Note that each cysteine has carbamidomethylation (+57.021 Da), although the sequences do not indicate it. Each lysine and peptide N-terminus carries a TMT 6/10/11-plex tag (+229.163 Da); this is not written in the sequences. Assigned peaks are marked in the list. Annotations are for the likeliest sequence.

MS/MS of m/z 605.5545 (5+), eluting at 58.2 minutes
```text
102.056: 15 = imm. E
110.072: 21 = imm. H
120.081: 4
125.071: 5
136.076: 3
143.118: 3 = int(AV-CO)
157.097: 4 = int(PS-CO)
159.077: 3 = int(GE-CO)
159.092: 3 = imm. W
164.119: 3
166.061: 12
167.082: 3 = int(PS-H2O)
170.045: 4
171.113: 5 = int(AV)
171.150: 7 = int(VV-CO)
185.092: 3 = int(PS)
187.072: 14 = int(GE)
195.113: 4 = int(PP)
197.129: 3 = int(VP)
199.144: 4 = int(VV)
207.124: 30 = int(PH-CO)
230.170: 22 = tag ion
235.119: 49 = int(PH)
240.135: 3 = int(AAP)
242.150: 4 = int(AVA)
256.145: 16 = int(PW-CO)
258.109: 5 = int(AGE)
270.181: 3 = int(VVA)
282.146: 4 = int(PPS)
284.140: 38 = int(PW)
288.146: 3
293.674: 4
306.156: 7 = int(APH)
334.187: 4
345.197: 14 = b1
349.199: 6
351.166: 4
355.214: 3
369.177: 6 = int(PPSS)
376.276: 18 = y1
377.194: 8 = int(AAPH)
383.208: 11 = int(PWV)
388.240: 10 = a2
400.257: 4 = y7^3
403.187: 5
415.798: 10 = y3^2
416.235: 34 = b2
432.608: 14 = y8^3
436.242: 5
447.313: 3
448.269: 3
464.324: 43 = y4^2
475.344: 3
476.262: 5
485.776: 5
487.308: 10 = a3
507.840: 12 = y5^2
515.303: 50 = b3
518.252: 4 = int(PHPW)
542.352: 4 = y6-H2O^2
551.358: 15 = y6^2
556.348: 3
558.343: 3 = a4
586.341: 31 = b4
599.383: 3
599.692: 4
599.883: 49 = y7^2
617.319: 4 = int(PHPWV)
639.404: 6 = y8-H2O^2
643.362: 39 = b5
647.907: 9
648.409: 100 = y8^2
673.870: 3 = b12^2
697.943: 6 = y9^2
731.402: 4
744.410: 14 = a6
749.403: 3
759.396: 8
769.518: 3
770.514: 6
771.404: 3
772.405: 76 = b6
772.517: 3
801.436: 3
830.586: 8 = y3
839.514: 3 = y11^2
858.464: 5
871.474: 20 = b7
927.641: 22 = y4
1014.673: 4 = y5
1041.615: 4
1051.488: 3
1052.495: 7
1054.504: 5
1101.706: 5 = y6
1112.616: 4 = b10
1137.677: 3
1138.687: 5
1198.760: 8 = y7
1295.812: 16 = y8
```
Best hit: DAVAGEVVAAPHPWVPPSSPPKK
Probability: 0.99
Modified residues: only the fixed ones
Matched intensity: 85%
From protein: Junctional sarcoplasmic reticulum protein 1 (Jsrp1, Q3MI48)
Position in protein: 150-172
Order taken from the database: V8-A10, P11-H12, P13-W14, P21-K22

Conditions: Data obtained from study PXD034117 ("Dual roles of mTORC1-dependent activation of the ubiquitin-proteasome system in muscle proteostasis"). The sample was sourced from Mus musculus. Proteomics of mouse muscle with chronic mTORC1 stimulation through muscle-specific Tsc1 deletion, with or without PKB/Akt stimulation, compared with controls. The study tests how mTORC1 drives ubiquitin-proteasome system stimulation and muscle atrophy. The sample: material: skeletal muscle. Peptides were generated by digestion with trypsin. The instrument was Q Exactive HF.